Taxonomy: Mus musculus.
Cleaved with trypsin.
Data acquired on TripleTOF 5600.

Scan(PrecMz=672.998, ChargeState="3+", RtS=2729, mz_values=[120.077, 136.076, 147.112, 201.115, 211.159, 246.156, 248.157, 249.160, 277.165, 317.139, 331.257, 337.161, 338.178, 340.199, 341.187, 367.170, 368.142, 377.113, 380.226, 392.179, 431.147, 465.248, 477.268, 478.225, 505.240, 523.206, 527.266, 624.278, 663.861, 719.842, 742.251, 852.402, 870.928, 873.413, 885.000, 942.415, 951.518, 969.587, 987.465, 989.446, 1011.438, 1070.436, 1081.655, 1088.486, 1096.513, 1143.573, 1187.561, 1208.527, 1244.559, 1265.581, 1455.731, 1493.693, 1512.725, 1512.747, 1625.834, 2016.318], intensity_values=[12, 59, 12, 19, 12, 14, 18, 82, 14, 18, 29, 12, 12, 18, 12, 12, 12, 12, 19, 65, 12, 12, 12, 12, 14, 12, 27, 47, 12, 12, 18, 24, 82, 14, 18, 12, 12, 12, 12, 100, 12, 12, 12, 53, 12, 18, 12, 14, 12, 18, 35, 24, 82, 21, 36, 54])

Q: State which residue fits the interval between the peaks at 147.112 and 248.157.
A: The spacing of 101.045 matches threonine (T), whose residue mass is 101.048.

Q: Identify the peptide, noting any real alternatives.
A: YIDLGPNGVVHEVTC[Carbamidomethyl]DTK (99%)

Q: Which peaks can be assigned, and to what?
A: y1 (147.11); y2 (248.16); y4 (523.21); y5 (624.28); y8 (989.45); y9 (1088.49); y10 (1187.56); y14 (1512.73); y16²⁺ (870.93); b3 (392.18); y13-NH3²⁺ (719.84); a2 (249.16); internal TC[Carbamidomethyl]D (377.11); immonium Y (136.08)